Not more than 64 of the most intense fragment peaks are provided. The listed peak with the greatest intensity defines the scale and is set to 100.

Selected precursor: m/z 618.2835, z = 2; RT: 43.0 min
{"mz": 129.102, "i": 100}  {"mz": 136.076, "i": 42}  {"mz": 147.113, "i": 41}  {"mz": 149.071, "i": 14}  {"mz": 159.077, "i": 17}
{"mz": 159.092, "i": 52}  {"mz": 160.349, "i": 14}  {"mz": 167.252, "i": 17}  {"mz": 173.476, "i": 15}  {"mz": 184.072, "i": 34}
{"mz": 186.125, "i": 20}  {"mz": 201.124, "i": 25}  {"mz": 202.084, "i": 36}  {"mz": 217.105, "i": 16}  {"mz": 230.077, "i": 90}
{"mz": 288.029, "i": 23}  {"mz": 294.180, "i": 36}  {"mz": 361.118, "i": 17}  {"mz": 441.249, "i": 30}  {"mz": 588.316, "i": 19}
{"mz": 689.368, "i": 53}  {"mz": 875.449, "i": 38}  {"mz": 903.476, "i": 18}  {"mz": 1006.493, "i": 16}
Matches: {"NDMWTFFFK": 0.99}
PTMs: none; Molecular formula: C61H78N12O14S; Precursor error: +3.5 ppm; Bonds covered: 7 of 8; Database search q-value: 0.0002; Neutral mass: 1234.552 Da
Ion assignments: y1-H2O 129.102 | y1 147.113 | W immonium 159.092 | a2 202.084 | b2 230.077 | y2 294.180 | b3 361.118 | y3 441.249 | y4 588.316 | y5 689.368 | y6 875.449 | y7 1006.493

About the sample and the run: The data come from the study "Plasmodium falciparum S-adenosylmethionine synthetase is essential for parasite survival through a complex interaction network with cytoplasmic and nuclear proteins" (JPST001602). The sample: organism: Plasmodium falciparum; strain: NF54; extract: streptavidin pull-down of biotinylated proteins; method: nanoLC-MS/MS Orbitrap Exploris 480 DDA positive mode. Protease: trypsin. Fragmentation: HCD.